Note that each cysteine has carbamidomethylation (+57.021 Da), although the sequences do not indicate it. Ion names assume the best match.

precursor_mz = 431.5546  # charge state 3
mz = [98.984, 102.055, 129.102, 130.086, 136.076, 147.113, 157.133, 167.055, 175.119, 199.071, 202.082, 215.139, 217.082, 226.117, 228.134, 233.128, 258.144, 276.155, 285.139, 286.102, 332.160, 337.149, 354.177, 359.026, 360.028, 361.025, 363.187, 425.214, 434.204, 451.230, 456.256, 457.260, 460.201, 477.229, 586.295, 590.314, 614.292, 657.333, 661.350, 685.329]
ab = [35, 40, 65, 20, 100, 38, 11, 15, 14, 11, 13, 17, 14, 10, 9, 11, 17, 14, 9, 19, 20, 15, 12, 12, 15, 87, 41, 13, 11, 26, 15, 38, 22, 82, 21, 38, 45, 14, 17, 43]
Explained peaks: y(1) (147.113); y(2) (276.155); y(3) (363.187); y(4) (477.229); y(5) (590.314); y(6) (661.350); y(1)-H2O (129.102); y(1)-NH3 (130.086); y(2)-H2O (258.144); y(4)-NH3 (460.201); b(3)-H2O (354.177); b(4)-H2O (451.230); b(4)-H2O²⁺ (226.117); b(5)-H2O (614.292); b(6)-H2O (685.329); a(1) (102.055); internal SE-H2O (199.071); internal NS (202.082); internal SE (217.082); internal LN (228.134); internal PYA (332.160); Imm-Y (136.076)
Sequence: ENKPYALNSEK (0.99)
Precursor error: +0.9 ppm
Share of listed intensity explained: 65%
Cleavages seen: 6 of 10
Taxon: Homo sapiens
Order taken from the database: E1-Y5

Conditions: The sample is from Homo sapiens. Peptides were produced with trypsin as the protease. Note that the instrument was Q Exactive. Fragment peaks have been charge-reduced to 1+ wherever their charge could be determined.